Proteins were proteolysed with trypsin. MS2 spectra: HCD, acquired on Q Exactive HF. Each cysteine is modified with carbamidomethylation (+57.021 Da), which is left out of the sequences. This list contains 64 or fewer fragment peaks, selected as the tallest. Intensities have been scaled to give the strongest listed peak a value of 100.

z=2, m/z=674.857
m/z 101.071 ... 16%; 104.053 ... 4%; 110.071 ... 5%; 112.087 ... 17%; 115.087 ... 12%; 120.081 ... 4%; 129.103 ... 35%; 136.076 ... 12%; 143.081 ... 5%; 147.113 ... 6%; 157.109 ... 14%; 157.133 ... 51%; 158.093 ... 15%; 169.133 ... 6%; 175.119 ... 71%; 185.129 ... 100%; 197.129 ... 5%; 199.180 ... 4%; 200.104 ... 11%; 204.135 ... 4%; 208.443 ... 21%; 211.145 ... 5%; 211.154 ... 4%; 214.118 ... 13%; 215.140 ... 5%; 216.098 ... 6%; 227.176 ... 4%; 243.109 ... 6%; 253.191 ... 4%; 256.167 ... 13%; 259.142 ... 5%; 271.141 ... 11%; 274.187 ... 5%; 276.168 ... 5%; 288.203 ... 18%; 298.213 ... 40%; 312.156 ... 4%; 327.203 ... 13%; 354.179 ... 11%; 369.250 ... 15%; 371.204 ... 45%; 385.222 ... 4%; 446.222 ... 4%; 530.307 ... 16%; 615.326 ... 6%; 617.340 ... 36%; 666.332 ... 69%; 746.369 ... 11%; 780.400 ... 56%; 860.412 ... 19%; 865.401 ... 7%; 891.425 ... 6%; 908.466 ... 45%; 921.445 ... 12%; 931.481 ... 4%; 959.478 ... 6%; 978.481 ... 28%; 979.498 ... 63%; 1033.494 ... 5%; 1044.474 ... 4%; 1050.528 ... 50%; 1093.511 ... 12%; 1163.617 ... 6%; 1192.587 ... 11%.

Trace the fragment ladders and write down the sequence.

The precursor, m/z 674.857 with charge state 2+, has neutral mass 1347.699 Da.

From a start of water plus a proton (19.018), the y ions read from the C-terminal end:
y1 175.119: +156.101 = R
y2 276.168: +101.049 = T
y ion 865.401: +589.233 = an open gap
y ion 978.481: +113.080 = L/I
y ion 1093.511: +115.030 = D
y ion 1192.587: +99.076 = V
The whole peptide (MH+) lies 156.12 above the last y ion, matching R

b series, N-terminal end first, starting from the mass of a proton (1.007):
b ion 371.204: +370.197 = an open gap
b ion 615.326: +244.122 = a gap (could be F + P, or L/I + M, in either order)
b ion 746.369: +131.043 = M
b ion 860.412: +114.043 = N
b ion 959.478: +99.066 = V
Subtracting water and the last b ion from MH+: 371.22 = an open gap

Across the two ladders, b 615.326 to the complement of y 865.401: 131.01 = M
Across the two ladders, b 959.478 to the complement of y 276.168: 114.07 = N

The peptide assignment is RVDLMMNVNTR, for which the calculated mass is 1347.675 Da. The masses do not tell L from I, so that choice is not read from the ladders.

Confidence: 99%
Assignments:
175.119: y1
276.168: y2
865.401: y7
978.481: y8
1093.511: y9
1192.587: y10
371.204: b3
615.326: b5
746.369: b6
860.412: b7
959.478: b8
157.109: y1-H2O
158.093: y1-NH3
259.142: y2-NH3
354.179: b3-NH3
931.481: a8
666.332: precursor-NH3++
104.053: imm M
112.087: imm R-NH3
Probably co-isolated: ALIAAQYSGAQVR, charge 2, m/z 674.37; its peaks: b2 185.129, y2 274.187, b3 298.213, b4 369.250, y5 530.307, y6 617.340, y7 780.400, y9 979.498, y10 1050.528, y11 1163.617